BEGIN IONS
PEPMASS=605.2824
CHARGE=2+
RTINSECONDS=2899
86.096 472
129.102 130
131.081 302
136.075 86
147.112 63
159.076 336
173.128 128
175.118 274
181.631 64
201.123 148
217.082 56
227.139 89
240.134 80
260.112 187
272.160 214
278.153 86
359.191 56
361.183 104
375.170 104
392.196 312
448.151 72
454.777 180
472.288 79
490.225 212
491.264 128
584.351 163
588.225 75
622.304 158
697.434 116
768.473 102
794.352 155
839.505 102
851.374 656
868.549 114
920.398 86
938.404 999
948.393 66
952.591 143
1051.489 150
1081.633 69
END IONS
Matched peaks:
- 147.112: y1 +K
- 278.153: y2 +M
- 392.196: y3 +N
- 491.264: y4 +V
- 622.304: y5 +M
- 794.352: y7 +GD
- 851.374: y8 +G
- 938.404: y9 +S
- 1051.489: y10 +L
- 159.076: b2 +SA
- 272.160: b3 +L
- 359.191: b4 +S
- 129.102: y1-H2O
- 375.170: y3-NH3
- 920.398: y9-H2O
- 131.081: a2
- 173.128: internal LS-CO
- 201.123: internal LS
- 86.096: imm(L/I)
Candidate sequences:
1. SALSGGDMVNMK, probability 99%
Modified residues: none
Intensity explained: 66%
Backbone bonds with an ion: 9 of 11
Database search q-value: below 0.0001
Neutral mass: 1208.550 Da
Stretches of unproven order: S1-A2, G6-D7
Another precursor seems to contribute: KELAAIGPALAR (2+), giving y1 175.118, y6 584.351, y7 697.434, y8 768.473, y9 839.505, y10 952.591, y11 1081.633

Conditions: The sample comes from Arabidopsis thaliana. Experimental condition: genotype: DCS2 overexpression (YFP tag); treatment: immunoprecipitation bait DCS2 (YFP tag). Enzyme used for proteolysis: trypsin. Instrument used: Orbitrap Fusion. Fragmentation used: HCD.